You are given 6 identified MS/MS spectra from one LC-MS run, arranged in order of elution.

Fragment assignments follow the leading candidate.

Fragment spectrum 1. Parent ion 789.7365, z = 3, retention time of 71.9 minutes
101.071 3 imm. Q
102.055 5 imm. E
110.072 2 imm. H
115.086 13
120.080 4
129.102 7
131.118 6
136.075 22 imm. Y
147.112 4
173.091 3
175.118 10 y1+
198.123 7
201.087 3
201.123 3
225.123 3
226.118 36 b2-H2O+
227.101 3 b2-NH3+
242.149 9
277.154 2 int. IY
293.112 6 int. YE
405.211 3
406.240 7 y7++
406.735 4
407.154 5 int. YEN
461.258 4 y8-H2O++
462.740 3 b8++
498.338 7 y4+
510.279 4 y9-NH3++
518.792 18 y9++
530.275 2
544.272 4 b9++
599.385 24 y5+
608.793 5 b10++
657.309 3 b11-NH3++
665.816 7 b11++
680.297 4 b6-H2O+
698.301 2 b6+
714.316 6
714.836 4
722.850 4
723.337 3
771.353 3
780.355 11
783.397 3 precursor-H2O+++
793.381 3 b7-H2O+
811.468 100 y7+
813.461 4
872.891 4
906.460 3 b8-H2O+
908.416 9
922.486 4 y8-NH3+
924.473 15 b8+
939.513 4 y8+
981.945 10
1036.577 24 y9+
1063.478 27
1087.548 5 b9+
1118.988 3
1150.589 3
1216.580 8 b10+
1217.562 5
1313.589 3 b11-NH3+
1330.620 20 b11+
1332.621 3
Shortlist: {"DKEHSTIIYENPQPDTPLLR isolated at M+1": 0.99}
Share of listed intensity explained: 69% | Bonds covered: 10 of 19 | Precursor neutral mass: 2366.188 Da (M+1 peak) | Order taken from the database: D1-T6, P14-D15, P17-L19

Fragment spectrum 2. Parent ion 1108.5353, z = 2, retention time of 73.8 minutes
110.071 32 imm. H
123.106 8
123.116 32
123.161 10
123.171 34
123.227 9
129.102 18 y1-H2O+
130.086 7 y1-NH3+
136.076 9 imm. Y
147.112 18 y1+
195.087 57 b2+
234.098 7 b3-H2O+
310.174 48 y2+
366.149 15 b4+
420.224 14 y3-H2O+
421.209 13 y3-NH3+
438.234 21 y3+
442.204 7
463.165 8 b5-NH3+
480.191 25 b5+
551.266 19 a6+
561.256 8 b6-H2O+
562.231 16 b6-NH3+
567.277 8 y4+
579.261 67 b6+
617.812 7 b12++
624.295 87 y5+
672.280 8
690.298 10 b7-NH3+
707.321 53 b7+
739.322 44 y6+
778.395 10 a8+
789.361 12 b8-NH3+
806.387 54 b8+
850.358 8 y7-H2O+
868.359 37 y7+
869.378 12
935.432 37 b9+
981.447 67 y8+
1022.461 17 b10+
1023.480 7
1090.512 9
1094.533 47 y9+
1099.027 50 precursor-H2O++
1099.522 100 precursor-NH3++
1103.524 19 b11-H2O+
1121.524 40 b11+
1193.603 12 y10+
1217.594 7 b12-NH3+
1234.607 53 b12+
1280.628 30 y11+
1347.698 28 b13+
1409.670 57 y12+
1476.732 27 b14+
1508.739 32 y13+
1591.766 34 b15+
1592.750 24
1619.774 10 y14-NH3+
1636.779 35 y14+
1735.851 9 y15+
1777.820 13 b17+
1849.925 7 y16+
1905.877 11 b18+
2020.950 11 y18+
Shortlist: {"HGGNNVQVESVILEDGEQYK isolated at M+1": 0.98}
Share of listed intensity explained: 90% | Bonds covered: 17 of 19 | Precursor neutral mass: 2215.056 Da (M+1 peak) | Order taken from the database: H1-G2, G3-N4

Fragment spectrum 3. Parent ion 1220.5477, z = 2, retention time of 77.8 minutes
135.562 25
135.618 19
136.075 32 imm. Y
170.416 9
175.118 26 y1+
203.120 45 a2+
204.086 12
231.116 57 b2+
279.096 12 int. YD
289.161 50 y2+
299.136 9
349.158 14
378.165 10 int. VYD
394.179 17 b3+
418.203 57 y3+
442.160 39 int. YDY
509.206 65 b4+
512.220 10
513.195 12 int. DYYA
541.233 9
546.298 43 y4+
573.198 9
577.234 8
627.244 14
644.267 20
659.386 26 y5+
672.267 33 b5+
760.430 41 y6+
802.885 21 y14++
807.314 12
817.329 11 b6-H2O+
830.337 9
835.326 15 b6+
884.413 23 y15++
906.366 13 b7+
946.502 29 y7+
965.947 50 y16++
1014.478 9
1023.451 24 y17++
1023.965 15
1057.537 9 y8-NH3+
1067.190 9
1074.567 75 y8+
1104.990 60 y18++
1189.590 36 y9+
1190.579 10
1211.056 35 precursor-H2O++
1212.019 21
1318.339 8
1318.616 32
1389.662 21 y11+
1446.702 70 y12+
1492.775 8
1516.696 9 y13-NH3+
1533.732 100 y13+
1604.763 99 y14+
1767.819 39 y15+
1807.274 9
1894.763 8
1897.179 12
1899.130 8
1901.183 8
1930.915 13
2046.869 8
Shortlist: {"MVYDYYASGAEDQWTLKENR isolated at M+1": 0.99}
Share of listed intensity explained: 79% | Bonds covered: 17 of 19 | Precursor neutral mass: 2439.081 Da (M+1 peak) | Order taken from the database: M1-V2, A10-E11

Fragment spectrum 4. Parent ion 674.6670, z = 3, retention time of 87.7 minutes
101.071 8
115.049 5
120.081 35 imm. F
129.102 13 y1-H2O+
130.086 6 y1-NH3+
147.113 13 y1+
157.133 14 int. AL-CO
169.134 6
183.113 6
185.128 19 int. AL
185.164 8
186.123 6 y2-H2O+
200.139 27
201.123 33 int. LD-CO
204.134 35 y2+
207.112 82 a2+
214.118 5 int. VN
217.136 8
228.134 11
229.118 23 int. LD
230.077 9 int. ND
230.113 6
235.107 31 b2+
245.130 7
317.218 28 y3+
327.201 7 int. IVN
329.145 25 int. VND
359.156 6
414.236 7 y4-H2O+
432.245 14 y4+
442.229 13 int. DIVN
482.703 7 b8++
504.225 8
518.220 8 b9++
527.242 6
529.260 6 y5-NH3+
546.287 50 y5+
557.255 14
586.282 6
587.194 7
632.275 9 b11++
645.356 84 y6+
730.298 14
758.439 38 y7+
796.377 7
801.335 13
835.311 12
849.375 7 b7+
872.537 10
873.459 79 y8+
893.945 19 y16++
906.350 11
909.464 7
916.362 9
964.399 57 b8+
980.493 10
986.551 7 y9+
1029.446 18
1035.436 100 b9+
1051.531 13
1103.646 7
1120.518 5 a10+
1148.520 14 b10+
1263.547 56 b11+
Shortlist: {"SFLDRDDDALDIVNDIGK isolated at M+1": 0.99}
Share of listed intensity explained: 78% | Bonds covered: 12 of 17 | Precursor neutral mass: 2020.979 Da (M+1 peak) | Order taken from the database: S1-F2, L3-D7

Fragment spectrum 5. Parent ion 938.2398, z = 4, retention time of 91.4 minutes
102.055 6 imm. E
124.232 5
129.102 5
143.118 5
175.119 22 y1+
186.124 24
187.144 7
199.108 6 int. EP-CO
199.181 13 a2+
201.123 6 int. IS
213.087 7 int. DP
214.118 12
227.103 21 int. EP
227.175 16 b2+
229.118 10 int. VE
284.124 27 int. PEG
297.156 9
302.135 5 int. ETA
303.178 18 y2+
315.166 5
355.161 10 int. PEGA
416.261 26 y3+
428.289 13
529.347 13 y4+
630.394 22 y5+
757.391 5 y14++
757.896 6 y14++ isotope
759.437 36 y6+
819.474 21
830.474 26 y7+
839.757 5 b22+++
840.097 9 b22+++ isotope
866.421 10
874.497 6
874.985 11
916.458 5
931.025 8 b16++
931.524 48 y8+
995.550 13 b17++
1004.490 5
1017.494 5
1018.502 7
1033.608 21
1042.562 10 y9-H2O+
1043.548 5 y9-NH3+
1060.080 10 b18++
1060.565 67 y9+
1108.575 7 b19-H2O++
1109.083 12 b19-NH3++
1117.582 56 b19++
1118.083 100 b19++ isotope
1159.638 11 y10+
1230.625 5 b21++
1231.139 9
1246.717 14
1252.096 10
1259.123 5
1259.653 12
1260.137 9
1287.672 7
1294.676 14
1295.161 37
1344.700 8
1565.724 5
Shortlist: {"IIISDKPLREPVEEQLEEDPEGAVETAETILQR isolated at M+3": 0.99}
Share of listed intensity explained: 68% | Bonds covered: 17 of 32 | Precursor neutral mass: 3748.930 Da (M+3 peak) | Order taken from the database: I3-L16, P20-E21

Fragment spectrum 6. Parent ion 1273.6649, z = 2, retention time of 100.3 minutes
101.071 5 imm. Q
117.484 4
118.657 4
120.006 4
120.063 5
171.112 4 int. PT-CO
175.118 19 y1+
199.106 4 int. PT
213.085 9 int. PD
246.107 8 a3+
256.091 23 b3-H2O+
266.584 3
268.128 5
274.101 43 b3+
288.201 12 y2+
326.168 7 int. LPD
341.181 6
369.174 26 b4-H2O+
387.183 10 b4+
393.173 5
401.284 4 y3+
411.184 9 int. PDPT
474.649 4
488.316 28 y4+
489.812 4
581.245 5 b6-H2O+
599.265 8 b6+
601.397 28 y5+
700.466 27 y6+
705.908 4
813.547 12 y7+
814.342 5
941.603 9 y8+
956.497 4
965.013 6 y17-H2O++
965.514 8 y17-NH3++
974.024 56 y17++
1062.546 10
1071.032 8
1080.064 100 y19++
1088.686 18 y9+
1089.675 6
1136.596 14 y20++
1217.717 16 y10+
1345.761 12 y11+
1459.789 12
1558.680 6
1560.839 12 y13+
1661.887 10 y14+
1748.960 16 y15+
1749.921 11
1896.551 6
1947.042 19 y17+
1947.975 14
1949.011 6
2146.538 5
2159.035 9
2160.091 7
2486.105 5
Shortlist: {"DGTLPDPTSTTNQEFQIVLSILR isolated at M+1": 0.99}
Share of listed intensity explained: 79% | Bonds covered: 17 of 22 | Precursor neutral mass: 2545.315 Da (M+1 peak) | Order taken from the database: D1-T3, P5-D6, P7-T8, T11-N12

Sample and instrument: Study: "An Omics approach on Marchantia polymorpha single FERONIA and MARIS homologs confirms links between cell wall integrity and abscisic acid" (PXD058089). Organism of origin: Marchantia polymorpha. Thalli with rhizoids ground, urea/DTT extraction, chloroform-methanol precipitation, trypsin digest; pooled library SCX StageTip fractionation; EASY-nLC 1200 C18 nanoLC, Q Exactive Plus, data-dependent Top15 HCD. The sample: run type: fraction series; material: thallus with rhizoids; pooled conditions: Tak-1, Tak-2, Mpfer-1, Mpmri-1; extract: strong cation exchange fractionation; fraction: SCX fraction 8. Peptides were produced with trypsin as the protease. Precursors were fragmented using HCD; instrument: Q Exactive Plus.